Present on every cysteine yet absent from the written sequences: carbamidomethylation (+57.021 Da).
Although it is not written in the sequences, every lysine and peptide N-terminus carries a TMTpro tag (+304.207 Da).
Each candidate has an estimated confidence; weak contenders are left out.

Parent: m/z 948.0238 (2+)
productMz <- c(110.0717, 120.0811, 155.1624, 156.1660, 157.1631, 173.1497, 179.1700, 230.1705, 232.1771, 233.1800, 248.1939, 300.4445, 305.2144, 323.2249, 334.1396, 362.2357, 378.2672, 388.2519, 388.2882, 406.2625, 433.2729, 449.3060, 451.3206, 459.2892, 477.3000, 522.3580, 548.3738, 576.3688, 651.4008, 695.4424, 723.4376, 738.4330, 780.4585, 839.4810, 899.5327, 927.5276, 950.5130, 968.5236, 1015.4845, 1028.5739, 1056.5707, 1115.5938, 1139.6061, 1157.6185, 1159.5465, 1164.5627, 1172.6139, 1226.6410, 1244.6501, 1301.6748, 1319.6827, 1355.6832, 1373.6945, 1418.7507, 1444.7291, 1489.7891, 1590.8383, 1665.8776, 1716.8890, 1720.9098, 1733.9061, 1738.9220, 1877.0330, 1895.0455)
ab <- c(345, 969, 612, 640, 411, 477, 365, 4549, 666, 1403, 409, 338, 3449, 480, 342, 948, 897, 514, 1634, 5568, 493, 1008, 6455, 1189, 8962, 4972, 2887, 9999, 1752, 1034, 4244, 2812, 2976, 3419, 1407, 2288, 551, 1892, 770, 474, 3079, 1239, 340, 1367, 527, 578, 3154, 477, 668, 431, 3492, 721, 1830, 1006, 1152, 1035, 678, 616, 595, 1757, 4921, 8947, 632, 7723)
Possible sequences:
#1 TAVFGFETSEAK	very high, 99%
Explained intensity: 74%
Cleavages seen: 11 of 11
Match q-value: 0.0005
From protein: Major vault protein (MVP, Q14764)
Precursor neutral mass: 1894.033 Da
Interpreted peaks:
120.0811 → F immonium
305.2144 → tag ion
334.1396 → internal GFE
378.2672 → a1
406.2625 → b1
449.3060 → a2
451.3206 → y1
459.2892 → b2-18
477.3000 → b2
522.3580 → y2
548.3738 → a3
576.3688 → b3
651.4008 → y3
695.4424 → a4
723.4376 → b4
738.4330 → y4
780.4585 → b5
839.4810 → y5
899.5327 → a6
927.5276 → b6
950.5130 → y6-18
968.5236 → y6
1028.5739 → a7
1056.5707 → b7
1115.5938 → y7
1139.6061 → b8-18
1157.6185 → b8
1172.6139 → y8
1226.6410 → b9-18
1244.6501 → b9
1301.6748 → y9-18
1319.6827 → y9
1355.6832 → b10-18
1373.6945 → b10
1418.7507 → y10
1444.7291 → b11
1489.7891 → y11
1895.0455 → precursor

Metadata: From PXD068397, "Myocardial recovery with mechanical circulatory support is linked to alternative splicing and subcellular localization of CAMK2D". The material is from Homo sapiens. For digestion, trypsin was used. MS/MS acquired on Q Exactive HF-X. Fragments with a clear isotope pattern were recalculated as singly charged ions.